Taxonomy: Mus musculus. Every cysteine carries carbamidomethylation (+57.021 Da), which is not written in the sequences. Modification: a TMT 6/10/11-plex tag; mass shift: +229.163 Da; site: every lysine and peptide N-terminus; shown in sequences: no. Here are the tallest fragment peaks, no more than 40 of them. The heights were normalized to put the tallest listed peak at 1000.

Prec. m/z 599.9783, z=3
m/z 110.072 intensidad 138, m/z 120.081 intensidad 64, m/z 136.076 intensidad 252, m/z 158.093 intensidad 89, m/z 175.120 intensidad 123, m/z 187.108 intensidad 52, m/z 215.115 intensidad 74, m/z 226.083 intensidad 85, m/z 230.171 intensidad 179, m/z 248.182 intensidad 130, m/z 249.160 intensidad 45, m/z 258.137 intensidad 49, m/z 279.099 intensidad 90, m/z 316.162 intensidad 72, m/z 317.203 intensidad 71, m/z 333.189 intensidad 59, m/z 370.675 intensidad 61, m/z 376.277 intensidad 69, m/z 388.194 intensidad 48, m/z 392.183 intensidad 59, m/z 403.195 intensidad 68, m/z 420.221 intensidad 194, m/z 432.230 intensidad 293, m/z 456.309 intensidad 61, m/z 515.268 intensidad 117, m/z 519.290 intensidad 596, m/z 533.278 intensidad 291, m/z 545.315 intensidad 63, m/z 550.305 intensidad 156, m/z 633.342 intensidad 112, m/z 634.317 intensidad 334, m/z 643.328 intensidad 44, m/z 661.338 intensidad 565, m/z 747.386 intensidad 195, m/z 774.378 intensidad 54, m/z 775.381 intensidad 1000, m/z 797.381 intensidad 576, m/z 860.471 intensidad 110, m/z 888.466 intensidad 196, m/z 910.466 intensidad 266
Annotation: 175.120 y1+; 333.189 y3+; 420.221 y4+; 519.290 y5+; 634.317 y6+; 797.381 y7+; 910.466 y8+; 317.203 b1+; 432.230 b2+; 533.278 b3+; 661.338 b4+; 775.381 b5+; 888.466 b6+; 158.093 y1-NH3+; 215.115 y2-NH3+; 316.162 y3-NH3+; 403.195 y4-NH3+; 515.268 b3-H2O+; 643.328 b4-H2O+; 633.342 a4+; 747.386 a5+; 860.471 a6+; 187.108 VS internal; 279.099 YN[Deamidated] internal; 392.183 LYN[Deamidated] internal; 136.076 Y immonium; 230.171 tag ion
Proposed peptide: SDTQNLLYN[Deamidated]VSTGR, 99%
Modifications: deamidation on N9
Formula: C73[13C]4H125N20[15N]O28
Monoisotopic mass: 1796.9107 Da
Matched intensity: 86%
Bonds covered: 12 of 13